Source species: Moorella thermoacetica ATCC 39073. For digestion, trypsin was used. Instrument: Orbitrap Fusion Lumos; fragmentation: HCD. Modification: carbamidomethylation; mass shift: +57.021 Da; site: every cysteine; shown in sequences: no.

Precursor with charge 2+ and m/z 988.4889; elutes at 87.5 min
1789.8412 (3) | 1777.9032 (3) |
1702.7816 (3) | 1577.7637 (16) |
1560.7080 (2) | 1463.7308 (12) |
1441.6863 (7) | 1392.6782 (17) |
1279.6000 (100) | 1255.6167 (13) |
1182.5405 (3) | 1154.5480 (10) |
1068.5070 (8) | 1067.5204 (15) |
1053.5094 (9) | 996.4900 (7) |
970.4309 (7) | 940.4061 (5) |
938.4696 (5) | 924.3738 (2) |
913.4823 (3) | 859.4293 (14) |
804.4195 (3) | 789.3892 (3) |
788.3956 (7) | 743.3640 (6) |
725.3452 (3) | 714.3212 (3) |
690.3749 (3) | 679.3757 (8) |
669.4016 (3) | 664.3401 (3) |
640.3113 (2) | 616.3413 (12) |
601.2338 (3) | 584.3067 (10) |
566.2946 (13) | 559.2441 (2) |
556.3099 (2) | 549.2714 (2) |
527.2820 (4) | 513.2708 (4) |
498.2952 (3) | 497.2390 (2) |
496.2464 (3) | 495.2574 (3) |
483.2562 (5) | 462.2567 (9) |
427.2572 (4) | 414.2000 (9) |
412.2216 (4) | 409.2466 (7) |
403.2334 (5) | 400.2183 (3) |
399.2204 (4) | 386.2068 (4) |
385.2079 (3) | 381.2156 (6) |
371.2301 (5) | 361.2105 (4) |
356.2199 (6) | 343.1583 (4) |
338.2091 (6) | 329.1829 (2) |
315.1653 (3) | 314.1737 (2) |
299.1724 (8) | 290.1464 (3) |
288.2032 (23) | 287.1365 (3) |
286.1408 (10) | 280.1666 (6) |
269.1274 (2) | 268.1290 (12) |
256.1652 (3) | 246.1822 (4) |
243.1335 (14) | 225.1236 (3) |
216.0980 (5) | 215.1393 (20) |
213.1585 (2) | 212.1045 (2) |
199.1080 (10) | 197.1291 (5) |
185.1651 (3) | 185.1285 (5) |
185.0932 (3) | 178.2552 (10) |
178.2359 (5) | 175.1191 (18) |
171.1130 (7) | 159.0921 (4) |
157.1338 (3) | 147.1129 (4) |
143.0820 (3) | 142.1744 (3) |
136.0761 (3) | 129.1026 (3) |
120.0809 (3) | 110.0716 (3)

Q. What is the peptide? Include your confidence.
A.
1) TPSINALPDECVIYIDR: good

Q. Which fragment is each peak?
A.
175.12: y1
290.15: y2
403.23: y3
566.29: y4
679.38: y5
938.47: y7
1067.52: y8
1182.54: y9
1279.60: y10
640.31: y10^2+
1392.68: y11
1463.73: y12
1577.76: y13
789.39: y13^2+
1777.90: y15
199.11: b2
286.14: b3
399.22: b4
513.27: b5
584.31: b6
386.21: y3-17
549.27: y4-17
1560.71: y13-17
268.13: b3-18
381.22: b4-18
495.26: b5-18
496.25: b5-17
171.11: a2
371.23: a4
556.31: a6
157.13: int. AL-28
185.09: int. PS
185.13: int. AL
185.17: int. VI-28
213.16: int. VI
299.17: int. INA
315.17: int. SIN
412.22: int. PSIN
483.26: int. PSINA
601.23: int. PDECV
136.08: imm(Y)

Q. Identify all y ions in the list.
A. y1, y2, y3, y4, y5, y7, y8, y9, y10, y11, y12, y13 and y15.

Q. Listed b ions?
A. b2, b3, b4, b5 and b6.